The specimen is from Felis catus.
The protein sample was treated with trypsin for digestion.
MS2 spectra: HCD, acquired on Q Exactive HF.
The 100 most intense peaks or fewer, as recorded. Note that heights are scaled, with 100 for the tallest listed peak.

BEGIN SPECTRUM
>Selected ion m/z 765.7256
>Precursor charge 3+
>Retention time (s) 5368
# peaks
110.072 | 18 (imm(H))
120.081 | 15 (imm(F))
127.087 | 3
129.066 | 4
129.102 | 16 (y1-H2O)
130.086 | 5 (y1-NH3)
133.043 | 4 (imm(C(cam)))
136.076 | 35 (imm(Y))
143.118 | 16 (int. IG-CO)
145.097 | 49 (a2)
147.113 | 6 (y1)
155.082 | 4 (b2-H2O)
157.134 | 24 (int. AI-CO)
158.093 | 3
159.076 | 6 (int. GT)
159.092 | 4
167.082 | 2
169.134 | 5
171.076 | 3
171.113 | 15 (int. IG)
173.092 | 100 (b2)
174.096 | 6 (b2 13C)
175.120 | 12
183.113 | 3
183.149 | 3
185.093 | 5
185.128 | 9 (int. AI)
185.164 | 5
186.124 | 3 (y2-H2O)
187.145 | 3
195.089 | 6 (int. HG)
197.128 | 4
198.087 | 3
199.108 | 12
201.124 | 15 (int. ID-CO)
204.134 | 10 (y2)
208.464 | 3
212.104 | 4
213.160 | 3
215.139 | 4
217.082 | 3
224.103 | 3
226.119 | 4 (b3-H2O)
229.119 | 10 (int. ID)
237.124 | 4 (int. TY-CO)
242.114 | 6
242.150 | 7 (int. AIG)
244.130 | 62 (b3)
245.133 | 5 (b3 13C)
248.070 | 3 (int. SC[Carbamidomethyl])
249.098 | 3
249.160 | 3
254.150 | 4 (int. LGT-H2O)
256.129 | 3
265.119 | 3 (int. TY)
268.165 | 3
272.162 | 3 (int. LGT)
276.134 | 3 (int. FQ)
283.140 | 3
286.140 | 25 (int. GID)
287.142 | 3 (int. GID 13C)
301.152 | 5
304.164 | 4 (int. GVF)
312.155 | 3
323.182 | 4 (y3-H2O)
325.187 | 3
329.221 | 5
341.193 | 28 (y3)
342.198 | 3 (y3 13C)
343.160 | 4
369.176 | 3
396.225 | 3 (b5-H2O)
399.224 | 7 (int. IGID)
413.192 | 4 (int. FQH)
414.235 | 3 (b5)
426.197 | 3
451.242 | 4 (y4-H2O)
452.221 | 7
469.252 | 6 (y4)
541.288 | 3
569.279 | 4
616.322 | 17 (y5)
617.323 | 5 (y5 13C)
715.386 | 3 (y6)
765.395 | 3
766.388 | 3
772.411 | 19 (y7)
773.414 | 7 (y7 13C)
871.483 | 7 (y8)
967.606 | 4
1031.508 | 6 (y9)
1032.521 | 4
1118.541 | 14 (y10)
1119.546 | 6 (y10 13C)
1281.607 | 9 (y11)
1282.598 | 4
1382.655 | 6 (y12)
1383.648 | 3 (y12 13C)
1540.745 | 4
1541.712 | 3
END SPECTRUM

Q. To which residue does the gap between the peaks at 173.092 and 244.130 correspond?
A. Gap of 71.038 observed, consistent with residue mass 71.037 for alanine (A).

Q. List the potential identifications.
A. TAAIGIDLGTTYSC[Carbamidomethyl]VGVFQHGK
Confidence: almost certain

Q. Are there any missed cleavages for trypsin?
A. None.